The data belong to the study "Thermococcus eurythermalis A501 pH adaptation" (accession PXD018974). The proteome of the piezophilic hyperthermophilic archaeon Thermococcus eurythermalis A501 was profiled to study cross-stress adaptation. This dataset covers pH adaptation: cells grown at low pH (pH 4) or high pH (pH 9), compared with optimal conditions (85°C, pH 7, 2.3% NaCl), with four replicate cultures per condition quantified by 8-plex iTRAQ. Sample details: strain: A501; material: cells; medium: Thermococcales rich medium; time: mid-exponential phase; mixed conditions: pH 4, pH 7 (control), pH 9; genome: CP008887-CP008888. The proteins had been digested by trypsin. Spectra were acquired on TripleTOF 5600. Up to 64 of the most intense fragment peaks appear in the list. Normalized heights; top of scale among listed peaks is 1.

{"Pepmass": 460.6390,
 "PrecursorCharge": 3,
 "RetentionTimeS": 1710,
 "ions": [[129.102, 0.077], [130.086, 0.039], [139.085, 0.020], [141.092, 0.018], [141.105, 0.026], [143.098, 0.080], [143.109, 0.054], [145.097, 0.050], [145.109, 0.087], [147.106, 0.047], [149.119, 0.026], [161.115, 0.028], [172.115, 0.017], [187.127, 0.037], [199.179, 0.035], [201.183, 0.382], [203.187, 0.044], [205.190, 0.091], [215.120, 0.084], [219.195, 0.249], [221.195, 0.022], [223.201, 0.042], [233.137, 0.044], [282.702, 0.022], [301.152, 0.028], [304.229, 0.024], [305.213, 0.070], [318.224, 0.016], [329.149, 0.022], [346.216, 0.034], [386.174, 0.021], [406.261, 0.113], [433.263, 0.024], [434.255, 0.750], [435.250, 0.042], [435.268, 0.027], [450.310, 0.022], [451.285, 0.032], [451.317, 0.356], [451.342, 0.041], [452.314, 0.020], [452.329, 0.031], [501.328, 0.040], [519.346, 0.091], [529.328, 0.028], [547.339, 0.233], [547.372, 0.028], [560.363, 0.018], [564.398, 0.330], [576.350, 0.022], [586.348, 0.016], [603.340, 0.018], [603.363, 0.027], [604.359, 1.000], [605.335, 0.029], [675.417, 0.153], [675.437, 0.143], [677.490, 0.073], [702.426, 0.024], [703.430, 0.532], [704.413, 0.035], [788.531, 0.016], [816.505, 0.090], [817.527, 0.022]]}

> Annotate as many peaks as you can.
b3 = 604.359; b1 = 434.255; b4 = 703.430; y1 = 451.317; y2 = 564.398; b2 = 547.339; a4 = 675.437; a1 = 406.261; a2 = 519.346; b5 = 816.505; y3 = 677.490; tag ion = 305.213; b2-H2O = 529.328; y2-NH3 = 547.372; a3 = 576.350; y2++ = 282.702; y1 isotope = 452.314; b3-H2O = 586.348

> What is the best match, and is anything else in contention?
[+304.2054]-EIGVILK[+304.2054]
Confidence: confident, 99%

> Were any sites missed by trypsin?
Missed cleavages: none.

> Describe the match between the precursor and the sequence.
Compared with the calculated m/z (460.6409), the error amounts to -4.2 ppm.

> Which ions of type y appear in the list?
y1, y2 and y3.